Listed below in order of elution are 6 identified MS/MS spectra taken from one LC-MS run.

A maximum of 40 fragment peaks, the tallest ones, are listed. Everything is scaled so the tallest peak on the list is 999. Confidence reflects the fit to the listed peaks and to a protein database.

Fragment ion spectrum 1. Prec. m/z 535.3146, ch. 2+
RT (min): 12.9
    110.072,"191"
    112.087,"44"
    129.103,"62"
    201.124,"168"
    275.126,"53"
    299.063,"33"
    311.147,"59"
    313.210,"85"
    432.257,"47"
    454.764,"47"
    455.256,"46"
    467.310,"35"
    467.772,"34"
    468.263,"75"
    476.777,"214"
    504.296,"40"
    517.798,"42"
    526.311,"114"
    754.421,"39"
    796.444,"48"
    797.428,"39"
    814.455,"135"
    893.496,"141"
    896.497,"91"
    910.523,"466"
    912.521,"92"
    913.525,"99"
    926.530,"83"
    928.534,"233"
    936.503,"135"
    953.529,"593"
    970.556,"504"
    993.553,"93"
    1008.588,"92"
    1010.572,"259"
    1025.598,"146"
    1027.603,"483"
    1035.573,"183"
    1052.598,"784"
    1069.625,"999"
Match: RPVREGTRV
Posterior probability: 90%
Annotation: 432.257 -> y4, 913.525 -> y8, 796.444 -> b7, 476.777 -> b8^2, 896.497 -> y8-NH3, 467.772 -> b8-H2O^2, 468.263 -> b8-NH3^2, 526.311 -> parent-H2O^2, 1069.625 -> parent, 112.087 -> imm R-NH3

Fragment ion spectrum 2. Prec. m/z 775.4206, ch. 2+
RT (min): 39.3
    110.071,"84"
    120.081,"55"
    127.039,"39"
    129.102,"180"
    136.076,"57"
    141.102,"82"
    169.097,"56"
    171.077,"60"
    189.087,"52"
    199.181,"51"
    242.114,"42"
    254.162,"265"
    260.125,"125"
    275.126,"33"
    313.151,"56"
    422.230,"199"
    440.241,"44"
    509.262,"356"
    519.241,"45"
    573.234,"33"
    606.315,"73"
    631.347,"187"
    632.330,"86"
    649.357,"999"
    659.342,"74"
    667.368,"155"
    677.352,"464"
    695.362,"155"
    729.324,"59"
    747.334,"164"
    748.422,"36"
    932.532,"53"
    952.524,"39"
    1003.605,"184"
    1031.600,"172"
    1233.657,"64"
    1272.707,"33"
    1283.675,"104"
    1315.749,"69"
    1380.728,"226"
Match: TSKGLFRAAVPSGAST
Posterior probability: 90%
Annotation: 519.241 -> y6, 1233.657 -> y13, 189.087 -> b2, 932.532 -> b9, 1031.600 -> b10, 1272.707 -> b13, 260.125 -> y3-H2O, 171.077 -> b2-H2O, 1003.605 -> a10, 120.081 -> imm F

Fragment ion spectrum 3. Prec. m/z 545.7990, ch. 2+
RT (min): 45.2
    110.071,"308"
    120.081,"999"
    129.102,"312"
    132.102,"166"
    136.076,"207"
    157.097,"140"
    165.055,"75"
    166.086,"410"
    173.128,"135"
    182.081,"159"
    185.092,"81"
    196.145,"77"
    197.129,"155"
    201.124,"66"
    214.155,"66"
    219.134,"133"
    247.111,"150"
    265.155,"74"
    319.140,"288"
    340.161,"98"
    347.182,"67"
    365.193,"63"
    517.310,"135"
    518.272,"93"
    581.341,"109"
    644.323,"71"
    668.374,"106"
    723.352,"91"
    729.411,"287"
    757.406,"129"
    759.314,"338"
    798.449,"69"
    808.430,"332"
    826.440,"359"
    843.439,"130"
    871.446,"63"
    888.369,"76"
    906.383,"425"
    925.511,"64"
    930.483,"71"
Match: KPNQISGTVF
Posterior probability: 90%
Annotation: 166.086 -> y1, 265.155 -> y2, 581.341 -> b5, 668.374 -> b6, 826.440 -> b8, 925.511 -> b9, 808.430 -> b8-H2O, 798.449 -> a8, 340.161 -> PNQ internal, 120.081 -> imm F

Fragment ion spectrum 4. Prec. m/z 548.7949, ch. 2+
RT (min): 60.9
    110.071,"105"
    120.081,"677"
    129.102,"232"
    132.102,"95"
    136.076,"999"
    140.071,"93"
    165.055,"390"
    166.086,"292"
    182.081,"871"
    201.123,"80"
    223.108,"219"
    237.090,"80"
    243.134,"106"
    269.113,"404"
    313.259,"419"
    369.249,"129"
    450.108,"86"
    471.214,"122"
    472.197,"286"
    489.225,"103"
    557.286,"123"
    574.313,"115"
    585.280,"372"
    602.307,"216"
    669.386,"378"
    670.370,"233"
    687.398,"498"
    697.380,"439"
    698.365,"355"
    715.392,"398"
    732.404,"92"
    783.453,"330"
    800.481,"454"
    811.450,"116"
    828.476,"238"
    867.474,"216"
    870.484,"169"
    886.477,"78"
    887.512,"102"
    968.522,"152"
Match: QTCRLLLSY
Posterior probability: 99%
Annotation: 182.081 -> y1, 269.113 -> y2, 867.474 -> y7, 968.522 -> y8, 489.225 -> b4, 602.307 -> b5, 715.392 -> b6, 828.476 -> b7, 471.214 -> b4-H2O, 472.197 -> b4-NH3, 585.280 -> b5-NH3, 697.380 -> b6-H2O, 698.365 -> b6-NH3, 811.450 -> b7-NH3, 574.313 -> a5, 687.398 -> a6, 800.481 -> a7, 201.123 -> LS internal, 136.076 -> imm Y

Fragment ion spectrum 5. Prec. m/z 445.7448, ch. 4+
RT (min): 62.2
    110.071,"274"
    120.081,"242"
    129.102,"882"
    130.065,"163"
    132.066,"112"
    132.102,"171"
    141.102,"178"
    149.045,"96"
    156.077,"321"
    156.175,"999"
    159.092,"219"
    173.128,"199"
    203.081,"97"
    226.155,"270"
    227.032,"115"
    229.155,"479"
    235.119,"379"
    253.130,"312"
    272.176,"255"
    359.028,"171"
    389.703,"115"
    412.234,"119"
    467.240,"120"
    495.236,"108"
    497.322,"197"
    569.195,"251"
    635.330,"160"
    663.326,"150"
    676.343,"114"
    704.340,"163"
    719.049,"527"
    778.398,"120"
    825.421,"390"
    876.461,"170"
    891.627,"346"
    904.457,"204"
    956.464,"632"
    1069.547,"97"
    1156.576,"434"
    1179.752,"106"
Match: VPKWISIMTERSVPH
Posterior probability: 99%
Annotation: 156.077 -> y1, 253.130 -> y2, 825.421 -> y7, 956.464 -> y8, 1069.547 -> y9, 1156.576 -> y10, 635.330 -> y11^2, 235.119 -> y2-H2O, 412.234 -> PKW internal, 110.071 -> imm H, 159.092 -> imm W

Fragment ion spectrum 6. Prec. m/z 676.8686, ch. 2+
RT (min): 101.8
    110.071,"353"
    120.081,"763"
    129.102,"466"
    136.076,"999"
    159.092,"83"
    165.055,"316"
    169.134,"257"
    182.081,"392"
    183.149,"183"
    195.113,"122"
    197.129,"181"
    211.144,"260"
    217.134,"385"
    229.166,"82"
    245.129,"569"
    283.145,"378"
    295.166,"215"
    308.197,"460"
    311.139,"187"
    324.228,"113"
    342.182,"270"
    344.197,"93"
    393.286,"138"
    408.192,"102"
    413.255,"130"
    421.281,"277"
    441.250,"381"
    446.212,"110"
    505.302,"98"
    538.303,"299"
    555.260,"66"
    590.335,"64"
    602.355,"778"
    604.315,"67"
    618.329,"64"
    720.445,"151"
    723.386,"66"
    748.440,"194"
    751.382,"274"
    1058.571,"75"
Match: FYPFPVPPLLY
Posterior probability: 99%
Annotation: 182.081 -> y1, 295.166 -> y2, 505.302 -> y4, 602.355 -> y5, 311.139 -> b2, 408.192 -> b3, 555.260 -> b4, 751.382 -> b6, 1058.571 -> b9, 283.145 -> a2, 723.386 -> a6, 169.134 -> PV-CO internal, 183.149 -> PL-CO internal, 195.113 -> PP internal, 197.129 -> PV internal, 211.144 -> PL internal, 217.134 -> PF-CO internal, 245.129 -> PF internal, 308.197 -> PPL internal, 324.228 -> PLL internal, 342.182 -> PFP internal, 344.197 -> FPV internal, 421.281 -> PPLL internal, 441.250 -> PFPV internal, 538.303 -> PFPVP internal, 120.081 -> imm F, 136.076 -> imm Y

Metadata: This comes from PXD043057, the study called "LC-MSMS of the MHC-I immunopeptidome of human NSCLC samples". The material is from Homo sapiens. Recorded for this sample: material: lung tumor tissue; clinical group: non-small cell lung carcinoma; extract: MHC class I immunoprecipitation (W6/32), eluted peptides. Note that the peptides were measured with no protease digestion. Acquisition was done on orbitrap.